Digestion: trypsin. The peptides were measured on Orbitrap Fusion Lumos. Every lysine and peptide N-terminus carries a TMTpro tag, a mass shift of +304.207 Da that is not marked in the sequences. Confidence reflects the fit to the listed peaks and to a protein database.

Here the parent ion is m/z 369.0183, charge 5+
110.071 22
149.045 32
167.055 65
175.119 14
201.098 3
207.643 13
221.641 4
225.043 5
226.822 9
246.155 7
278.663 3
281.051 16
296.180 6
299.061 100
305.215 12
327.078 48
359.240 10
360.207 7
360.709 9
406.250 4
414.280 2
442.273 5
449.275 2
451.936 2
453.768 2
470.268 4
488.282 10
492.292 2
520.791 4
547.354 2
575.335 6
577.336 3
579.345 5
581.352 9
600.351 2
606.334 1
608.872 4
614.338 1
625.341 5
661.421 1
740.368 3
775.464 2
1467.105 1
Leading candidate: HNKLDHEIAR
Certainty: very high
Alternative assignments: n/a
Modifications: only the fixed ones; Monoisotopic mass: 1840.0565 Da; Share of listed intensity explained: 25%; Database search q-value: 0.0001; Neutral mass: 1840.055 Da; Residues the ladder does not order: K3-L4
Assignments: y1+ at 175.119; y2+ at 246.155; y3+ at 359.240; y4+ at 488.282; y5+ at 625.341; y6+ at 740.368; b1+ at 442.273; b1++ at 221.641; b2++ at 278.663; b5++ at 608.872; b5+++ at 406.250; b6+++ at 451.936; y4-H2O+ at 470.268; b5-NH3++ at 600.351; a1+ at 414.280; int(KLD) at 661.421; int(NKLD) at 775.464; immonium H at 110.071; whole tag at 305.215